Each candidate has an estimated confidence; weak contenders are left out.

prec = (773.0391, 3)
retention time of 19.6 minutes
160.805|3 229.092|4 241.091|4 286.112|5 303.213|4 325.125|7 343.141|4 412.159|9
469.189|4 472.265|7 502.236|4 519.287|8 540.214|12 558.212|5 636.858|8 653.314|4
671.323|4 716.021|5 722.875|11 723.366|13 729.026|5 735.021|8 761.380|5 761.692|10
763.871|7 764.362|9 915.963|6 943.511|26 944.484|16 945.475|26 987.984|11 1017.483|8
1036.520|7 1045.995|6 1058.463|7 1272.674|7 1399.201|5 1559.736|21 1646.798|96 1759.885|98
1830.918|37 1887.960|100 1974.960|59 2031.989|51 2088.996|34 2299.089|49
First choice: GGGGGGSGALSDGDGSGKPLVDSEKR (secure)
Modified residues: none | Elemental formula: C92H153N31O39 | Bonds covered: 15 of 25 | Neutral mass: 2316.095 Da
Assigned peaks: 229.09 (b(4)); 286.11 (b(5)); 303.21 (y(2)); 325.13 (b(6)-H2O); 343.14 (b(6)); 412.16 (b(7)-H2O); 472.27 (y(8)++); 519.29 (y(4)); 540.21 (b(9)-H2O); 636.86 (y(12)++); 671.32 (b(10)); 716.02 (y(23)+++); 722.88 (y(14)++); 735.02 (y(24)+++); 915.96 (y(18)++); 943.51 (y(8)); 944.48 (y(19)++); 987.98 (y(20)++); 1272.67 (y(12)); 1559.74 (y(15)); 1646.80 (y(16)); 1759.89 (y(17)); 1830.92 (y(18)); 1887.96 (y(19)); 1974.96 (y(20)); 2031.99 (y(21)); 2089.00 (y(22))

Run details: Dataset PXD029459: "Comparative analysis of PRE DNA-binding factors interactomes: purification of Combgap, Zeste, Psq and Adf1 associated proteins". Biological source: Drosophila melanogaster. Conditions of this sample: strain: S2 cells; material: nuclear extract; extract: immunoprecipitation eluate. Digestion enzyme: trypsin. Spectrometer: Orbitrap Fusion Lumos.